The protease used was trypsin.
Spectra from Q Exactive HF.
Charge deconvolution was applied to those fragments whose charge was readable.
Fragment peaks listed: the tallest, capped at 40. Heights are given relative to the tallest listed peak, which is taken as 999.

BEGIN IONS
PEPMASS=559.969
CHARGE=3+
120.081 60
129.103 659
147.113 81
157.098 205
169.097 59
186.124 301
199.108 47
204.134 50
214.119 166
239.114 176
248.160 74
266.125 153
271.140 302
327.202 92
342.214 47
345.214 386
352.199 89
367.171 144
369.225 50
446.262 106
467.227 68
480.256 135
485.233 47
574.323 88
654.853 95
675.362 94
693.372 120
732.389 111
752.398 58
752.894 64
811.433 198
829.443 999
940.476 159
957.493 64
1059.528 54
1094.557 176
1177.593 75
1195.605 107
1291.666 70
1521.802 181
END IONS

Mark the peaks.
147.113: y1+, 248.160: y2+, 345.214: y3+, 446.262: y4+, 574.323: y6+, 675.362: y7+, 732.389: y8+, 829.443: y9+, 957.493: y10+, 1094.557: y11+, 1195.605: y12+, 654.853: y13++, 1521.802: y15+, 157.098: b2+, 271.140: b3+, 327.202: y3-H2O+, 811.433: y9-H2O+, 940.476: y10-NH3+, 1177.593: y12-H2O+, 1291.666: y13-NH3+, 752.398: y15-H2O++, 752.894: y15-NH3++, 352.199: b4-H2O+, 129.103: a2+, 186.124: int(VN-CO), 199.108: int(TP), 214.119: int(VN), 239.114: int(TH), 266.125: int(HQ), 367.171: int(THQ), 480.256: int(ITHQ), 485.233: int(PGTGAT)

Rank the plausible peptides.
* GVNVITHQPGTGATPTK (prob. 99%)

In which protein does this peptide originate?
peptidylprolyl isomerase (VDGE_00423, A0A444S8M8), residues 38 to 54; number of other genes with the same peptide: 1.

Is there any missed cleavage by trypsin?
The peptide contains none.

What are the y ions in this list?
y1, y2, y3, y4, y6, y7, y8, y9, y10, y11, y12, y13 and y15.